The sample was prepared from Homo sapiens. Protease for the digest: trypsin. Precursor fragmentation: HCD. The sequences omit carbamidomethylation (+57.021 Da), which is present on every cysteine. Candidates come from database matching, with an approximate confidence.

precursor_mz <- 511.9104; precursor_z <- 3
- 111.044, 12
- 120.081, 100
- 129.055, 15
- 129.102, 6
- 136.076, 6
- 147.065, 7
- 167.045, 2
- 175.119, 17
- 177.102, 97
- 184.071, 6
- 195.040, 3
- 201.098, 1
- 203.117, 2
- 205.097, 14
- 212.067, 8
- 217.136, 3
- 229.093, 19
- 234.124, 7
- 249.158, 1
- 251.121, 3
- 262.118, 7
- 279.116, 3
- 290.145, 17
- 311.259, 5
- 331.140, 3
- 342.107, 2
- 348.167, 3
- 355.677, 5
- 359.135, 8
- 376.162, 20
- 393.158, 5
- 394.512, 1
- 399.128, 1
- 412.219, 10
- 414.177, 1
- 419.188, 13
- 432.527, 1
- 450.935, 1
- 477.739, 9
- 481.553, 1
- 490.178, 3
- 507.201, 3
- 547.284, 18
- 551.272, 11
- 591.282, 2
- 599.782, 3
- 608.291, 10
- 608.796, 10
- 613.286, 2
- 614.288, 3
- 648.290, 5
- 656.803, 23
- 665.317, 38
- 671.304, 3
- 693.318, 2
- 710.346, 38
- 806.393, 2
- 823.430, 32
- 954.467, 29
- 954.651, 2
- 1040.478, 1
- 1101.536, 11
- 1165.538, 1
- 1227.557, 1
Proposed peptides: {"GFNNFMLYKEDR": "99%"}
Theoretical neutral mass: 1532.7082 Da
Mass error: +0.8 ppm
Matched intensity: 84%
Cleavages seen: 10 of 11
Species: Homo sapiens
Order taken from the database: G1-F2
Annotation:
- 111.044, 12 = unknown
- 120.081, 100 = F immonium
- 129.055, 15 = unknown
- 129.102, 6 = unknown
- 136.076, 6 = Y immonium
- 147.065, 7 = unknown
- 167.045, 2 = unknown
- 175.119, 17 = y1
- 177.102, 97 = a2
- 184.071, 6 = unknown
- 195.040, 3 = unknown
- 201.098, 1 = int. NN-CO
- 203.117, 2 = unknown
- 205.097, 14 = b2
- 212.067, 8 = unknown
- 217.136, 3 = unknown
- 229.093, 19 = int. NN
- 234.124, 7 = int. FN-CO
- 249.158, 1 = unknown
- 251.121, 3 = int. FM-CO
- 262.118, 7 = int. FN
- 279.116, 3 = int. FM
- 290.145, 17 = y2
- 311.259, 5 = unknown
- 331.140, 3 = unknown
- 342.107, 2 = unknown
- 348.167, 3 = unknown
- 355.677, 5 = y5(2+)
- 359.135, 8 = unknown
- 376.162, 20 = int. FNN
- 393.158, 5 = int. NFM
- 394.512, 1 = unknown
- 399.128, 1 = unknown
- 412.219, 10 = y6(2+)
- 414.177, 1 = unknown
- 419.188, 13 = y3
- 432.527, 1 = unknown
- 450.935, 1 = unknown
- 477.739, 9 = y7(2+)
- 481.553, 1 = unknown
- 490.178, 3 = unknown
- 507.201, 3 = int. NNFM
- 547.284, 18 = y4
- 551.272, 11 = y8(2+)
- 591.282, 2 = unknown
- 599.782, 3 = y9-NH3(2+)
- 608.291, 10 = y9(2+)
- 608.796, 10 = y9(2+) M+1
- 613.286, 2 = unknown
- 614.288, 3 = unknown
- 648.290, 5 = unknown
- 656.803, 23 = y10-NH3(2+)
- 665.317, 38 = y10(2+)
- 671.304, 3 = b11-H2O(2+)
- 693.318, 2 = y5-NH3
- 710.346, 38 = y5
- 806.393, 2 = unknown
- 823.430, 32 = y6
- 954.467, 29 = y7
- 954.651, 2 = unknown
- 1040.478, 1 = unknown
- 1101.536, 11 = y8
- 1165.538, 1 = unknown
- 1227.557, 1 = b10-NH3